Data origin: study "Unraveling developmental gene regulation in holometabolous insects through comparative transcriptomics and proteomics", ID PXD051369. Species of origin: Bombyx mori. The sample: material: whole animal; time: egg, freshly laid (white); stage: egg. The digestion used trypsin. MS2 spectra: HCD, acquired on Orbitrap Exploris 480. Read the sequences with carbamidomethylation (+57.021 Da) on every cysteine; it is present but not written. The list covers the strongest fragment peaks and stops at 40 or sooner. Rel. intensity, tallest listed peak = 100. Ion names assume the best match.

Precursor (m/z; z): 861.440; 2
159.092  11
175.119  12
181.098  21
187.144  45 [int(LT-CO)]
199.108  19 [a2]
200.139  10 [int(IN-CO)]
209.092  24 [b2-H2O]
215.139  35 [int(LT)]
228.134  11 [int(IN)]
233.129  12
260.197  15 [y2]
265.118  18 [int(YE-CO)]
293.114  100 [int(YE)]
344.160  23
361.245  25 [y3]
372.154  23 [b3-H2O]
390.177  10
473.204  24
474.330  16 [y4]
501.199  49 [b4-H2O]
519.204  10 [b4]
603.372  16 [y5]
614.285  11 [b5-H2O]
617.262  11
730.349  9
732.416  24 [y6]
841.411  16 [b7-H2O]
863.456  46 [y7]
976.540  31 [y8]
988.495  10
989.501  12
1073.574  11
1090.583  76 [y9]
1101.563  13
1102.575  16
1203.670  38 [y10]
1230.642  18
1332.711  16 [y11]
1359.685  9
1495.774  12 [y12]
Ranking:
* EPYEINLMEELTLK - 0.99
Modified residues: none | Formula: C77H124N16O26S | Calculated mass: 1720.8593 Da | Matched intensity: 76% | Bonds covered: 11 of 13 | Source protein: RNA helicase (A0A8R2LZM7) | Taxon: Bombyx mori | Precursor neutral mass: 1720.865 Da